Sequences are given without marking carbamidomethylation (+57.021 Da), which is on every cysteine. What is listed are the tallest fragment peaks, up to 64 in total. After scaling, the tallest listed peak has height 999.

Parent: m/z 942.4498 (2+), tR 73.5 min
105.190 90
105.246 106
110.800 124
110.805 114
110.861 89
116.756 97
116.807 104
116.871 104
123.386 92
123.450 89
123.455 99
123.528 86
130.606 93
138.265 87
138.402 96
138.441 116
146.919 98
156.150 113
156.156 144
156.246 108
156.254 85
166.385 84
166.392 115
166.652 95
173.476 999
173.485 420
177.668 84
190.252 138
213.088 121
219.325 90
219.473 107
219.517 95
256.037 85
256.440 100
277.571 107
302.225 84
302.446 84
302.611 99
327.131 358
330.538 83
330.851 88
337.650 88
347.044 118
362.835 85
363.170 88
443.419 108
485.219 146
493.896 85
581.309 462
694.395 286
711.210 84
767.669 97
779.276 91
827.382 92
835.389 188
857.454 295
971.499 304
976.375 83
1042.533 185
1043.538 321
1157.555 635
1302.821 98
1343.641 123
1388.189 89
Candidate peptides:
#1 LTPDNWDANYISYGVR [very high, 99%]
Mods: none
Calculated mass: 1882.8850 Da
Precursor error: +0.0 ppm
Share of listed intensity explained: 29%
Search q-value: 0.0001
Taxon: Nitratidesulfovibrio vulgaris
Neutral mass: 1882.885 Da
Annotation:
105.190 90 ?
105.246 106 ?
110.800 124 ?
110.805 114 ?
110.861 89 ?
116.756 97 ?
116.807 104 ?
116.871 104 ?
123.386 92 ?
123.450 89 ?
123.455 99 ?
123.528 86 ?
130.606 93 ?
138.265 87 ?
138.402 96 ?
138.441 116 ?
146.919 98 ?
156.150 113 ?
156.156 144 ?
156.246 108 ?
156.254 85 ?
166.385 84 ?
166.392 115 ?
166.652 95 ?
173.476 999 ?
173.485 420 ?
177.668 84 ?
190.252 138 ?
213.088 121 ?
219.325 90 ?
219.473 107 ?
219.517 95 ?
256.037 85 ?
256.440 100 ?
277.571 107 ?
302.225 84 ?
302.446 84 ?
302.611 99 ?
327.131 358 int. PDN
330.538 83 ?
330.851 88 ?
337.650 88 ?
347.044 118 ?
362.835 85 ?
363.170 88 ?
443.419 108 ?
485.219 146 ?
493.896 85 ?
581.309 462 y5
694.395 286 y6
711.210 84 ?
767.669 97 ?
779.276 91 ?
827.382 92 ?
835.389 188 y14 2+
857.454 295 y7
971.499 304 y8
976.375 83 ?
1042.533 185 y9
1043.538 321 ?
1157.555 635 y10
1302.821 98 ?
1343.641 123 y11
1388.189 89 ?

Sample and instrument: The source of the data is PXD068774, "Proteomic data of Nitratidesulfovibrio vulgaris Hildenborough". The origin of the sample is Nitratidesulfovibrio vulgaris str. Hildenborough. Cell pellets freeze-thaw lysed, deoxycholate, DTT/IAA, in-solution trypsin digestion, BSA spike, C18 ziptip desalting; nanoLC C18 120-min gradient, Orbitrap Fusion positive mode, CID MS2 in ion trap, label-free. The sample: strain: Hildenborough DSM 644; material: whole cell pellet; treatment: no sulfamethoxazole; dose: 0 µM; medium: hydrogen, acetate, sulfate; time: day 31, late stationary phase; extract: tryptic digest of crude extract. Digest: trypsin. Instrument: Orbitrap Fusion; fragmentation: HCD.